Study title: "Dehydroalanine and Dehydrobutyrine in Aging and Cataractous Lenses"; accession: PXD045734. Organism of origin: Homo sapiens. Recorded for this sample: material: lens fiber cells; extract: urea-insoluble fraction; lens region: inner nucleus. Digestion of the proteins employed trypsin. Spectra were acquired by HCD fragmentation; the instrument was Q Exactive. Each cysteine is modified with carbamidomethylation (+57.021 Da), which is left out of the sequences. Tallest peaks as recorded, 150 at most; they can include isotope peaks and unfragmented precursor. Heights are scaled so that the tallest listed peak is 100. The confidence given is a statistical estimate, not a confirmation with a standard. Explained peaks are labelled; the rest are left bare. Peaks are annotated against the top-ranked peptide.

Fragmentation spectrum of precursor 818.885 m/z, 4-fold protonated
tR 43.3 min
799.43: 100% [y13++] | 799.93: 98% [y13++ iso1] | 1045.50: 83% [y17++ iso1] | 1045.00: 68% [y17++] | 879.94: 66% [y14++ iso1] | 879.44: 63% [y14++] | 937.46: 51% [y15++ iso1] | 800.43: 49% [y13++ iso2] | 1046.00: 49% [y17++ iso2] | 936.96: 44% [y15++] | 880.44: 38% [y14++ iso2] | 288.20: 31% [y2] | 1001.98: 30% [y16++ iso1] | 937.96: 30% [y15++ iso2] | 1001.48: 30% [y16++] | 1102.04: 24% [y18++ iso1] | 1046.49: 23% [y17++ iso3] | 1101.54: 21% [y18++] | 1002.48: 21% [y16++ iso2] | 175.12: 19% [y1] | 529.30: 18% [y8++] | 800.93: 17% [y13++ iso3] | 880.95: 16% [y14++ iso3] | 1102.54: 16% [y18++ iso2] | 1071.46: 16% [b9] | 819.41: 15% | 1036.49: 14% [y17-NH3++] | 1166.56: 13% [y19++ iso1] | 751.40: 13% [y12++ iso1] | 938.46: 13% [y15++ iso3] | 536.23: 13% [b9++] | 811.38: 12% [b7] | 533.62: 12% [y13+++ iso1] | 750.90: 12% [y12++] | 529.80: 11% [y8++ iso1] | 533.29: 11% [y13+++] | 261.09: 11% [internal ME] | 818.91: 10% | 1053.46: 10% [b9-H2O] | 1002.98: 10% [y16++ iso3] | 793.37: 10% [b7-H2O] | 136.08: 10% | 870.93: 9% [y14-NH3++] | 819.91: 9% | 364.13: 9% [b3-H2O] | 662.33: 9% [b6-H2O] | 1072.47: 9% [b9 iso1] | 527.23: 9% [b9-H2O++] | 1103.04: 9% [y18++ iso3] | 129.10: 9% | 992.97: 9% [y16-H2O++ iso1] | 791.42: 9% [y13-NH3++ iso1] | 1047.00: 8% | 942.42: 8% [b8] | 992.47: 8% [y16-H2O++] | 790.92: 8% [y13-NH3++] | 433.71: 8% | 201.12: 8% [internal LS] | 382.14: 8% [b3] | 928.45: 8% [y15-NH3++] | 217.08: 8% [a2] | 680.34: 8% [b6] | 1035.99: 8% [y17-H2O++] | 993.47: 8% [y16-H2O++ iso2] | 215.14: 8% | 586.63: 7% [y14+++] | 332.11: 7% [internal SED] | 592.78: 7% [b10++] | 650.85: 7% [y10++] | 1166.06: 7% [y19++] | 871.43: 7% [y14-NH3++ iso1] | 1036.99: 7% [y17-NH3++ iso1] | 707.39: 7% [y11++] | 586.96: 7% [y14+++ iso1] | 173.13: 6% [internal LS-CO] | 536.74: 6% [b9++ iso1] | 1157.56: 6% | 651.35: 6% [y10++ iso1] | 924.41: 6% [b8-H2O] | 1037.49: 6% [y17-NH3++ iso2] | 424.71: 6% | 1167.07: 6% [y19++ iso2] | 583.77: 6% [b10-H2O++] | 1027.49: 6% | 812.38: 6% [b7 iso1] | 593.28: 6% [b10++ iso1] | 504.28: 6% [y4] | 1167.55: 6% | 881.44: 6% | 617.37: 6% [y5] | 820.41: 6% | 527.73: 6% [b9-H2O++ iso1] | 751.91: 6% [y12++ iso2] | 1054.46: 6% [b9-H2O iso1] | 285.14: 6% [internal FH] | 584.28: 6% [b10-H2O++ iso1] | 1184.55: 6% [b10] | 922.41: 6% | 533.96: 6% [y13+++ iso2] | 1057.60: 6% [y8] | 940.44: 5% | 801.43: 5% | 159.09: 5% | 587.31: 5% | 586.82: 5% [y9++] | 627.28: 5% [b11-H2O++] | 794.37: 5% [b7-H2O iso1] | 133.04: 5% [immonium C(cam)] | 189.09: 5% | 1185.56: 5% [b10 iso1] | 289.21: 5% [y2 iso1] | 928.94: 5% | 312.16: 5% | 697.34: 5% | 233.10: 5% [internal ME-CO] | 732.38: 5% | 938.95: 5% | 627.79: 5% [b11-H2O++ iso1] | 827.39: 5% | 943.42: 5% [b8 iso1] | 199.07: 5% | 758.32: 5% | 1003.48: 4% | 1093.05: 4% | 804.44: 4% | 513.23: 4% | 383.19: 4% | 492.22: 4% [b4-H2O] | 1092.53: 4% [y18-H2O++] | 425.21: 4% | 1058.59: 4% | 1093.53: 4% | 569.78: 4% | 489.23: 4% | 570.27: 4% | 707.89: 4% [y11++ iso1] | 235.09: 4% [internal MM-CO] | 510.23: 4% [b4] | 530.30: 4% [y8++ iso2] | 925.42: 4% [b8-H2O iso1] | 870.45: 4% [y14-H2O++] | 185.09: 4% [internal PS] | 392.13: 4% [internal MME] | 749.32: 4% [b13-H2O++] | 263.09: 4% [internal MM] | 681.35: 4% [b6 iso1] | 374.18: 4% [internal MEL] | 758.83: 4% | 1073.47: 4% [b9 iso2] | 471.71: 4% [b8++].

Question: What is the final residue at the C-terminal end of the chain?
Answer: That is arginine (R).

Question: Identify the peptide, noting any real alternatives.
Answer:
#1 EDHKGLMMELSEDCPSIQDRFHLSEIR [firm]